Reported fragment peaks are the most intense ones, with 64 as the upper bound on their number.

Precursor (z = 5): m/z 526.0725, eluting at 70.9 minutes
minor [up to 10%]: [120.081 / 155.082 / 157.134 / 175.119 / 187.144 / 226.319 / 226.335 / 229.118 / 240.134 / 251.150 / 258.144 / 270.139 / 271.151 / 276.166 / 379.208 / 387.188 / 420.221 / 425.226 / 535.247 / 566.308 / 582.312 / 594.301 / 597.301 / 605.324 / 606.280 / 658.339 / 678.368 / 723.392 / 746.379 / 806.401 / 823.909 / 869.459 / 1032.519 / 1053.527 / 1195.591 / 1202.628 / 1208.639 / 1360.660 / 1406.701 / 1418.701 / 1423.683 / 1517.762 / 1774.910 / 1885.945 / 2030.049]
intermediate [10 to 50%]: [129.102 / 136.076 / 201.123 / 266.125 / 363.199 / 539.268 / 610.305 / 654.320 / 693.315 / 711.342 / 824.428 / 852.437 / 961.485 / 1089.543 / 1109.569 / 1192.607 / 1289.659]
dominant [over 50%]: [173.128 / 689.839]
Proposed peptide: NRPGNALEKEVESIGAHLNAYSTR - 0.98
Mods: none | Chemical formula: C111H180N36O38 | Precursor error: +0.1 ppm | Share of listed intensity explained: 62% | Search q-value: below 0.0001 | Protein match: Cytochrome b-c1 complex subunit 1, mitochondrial (Uqcrc1, Q68FY0) | Location: 103-126 | Taxon: Rattus norvegicus | Neutral mass: 2625.326 Da | Residues whose order the peaks leave open: N1-R2, P3-G4, A20-Y21
Labelled peaks: 175.119 (y(1) +R); 276.166 (y(2) +T); 363.199 (y(3) +S); 597.301 (y(5) +AY); 711.342 (y(6) +N); 824.428 (y(7) +L); 961.485 (y(8) +H); 1032.519 (y(9) +A); 1089.543 (y(10) +G); 1202.628 (y(11) +I); 1289.659 (y(12) +S); 1418.701 (y(13) +E); 1517.762 (y(14) +V); 823.909 (y(15)^2+ +E); 1774.910 (y(16) +K); 271.151 (b(2) +NR); 425.226 (b(4) +PG); 539.268 (b(5) +N); 270.139 (b(5)^2+); 610.305 (b(6) +A); 723.392 (b(7) +L); 852.437 (b(8) +E); 1109.569 (b(10) +KE); 1208.639 (b(11) +V); 2030.049 (b(19)); 1885.945 (y(17)-H2O); 1406.701 (b(13)-H2O); 582.312 (a(6)); 155.082 (internal PG); 173.128 (internal SI-CO); 201.123 (internal SI); 229.118 (internal EV); 240.134 (internal EK-H2O); 251.150 (internal HL); 258.144 (internal EK); 266.125 (internal GAH); 379.208 (internal IGAH); 387.188 (internal EKE); 136.076 (immonium Y)

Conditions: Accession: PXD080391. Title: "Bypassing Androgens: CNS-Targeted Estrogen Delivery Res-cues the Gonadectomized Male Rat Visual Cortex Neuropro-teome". Sample: Rattus norvegicus. The digest was prepared with trypsin. Acquisition instrument: Orbitrap Exploris 480.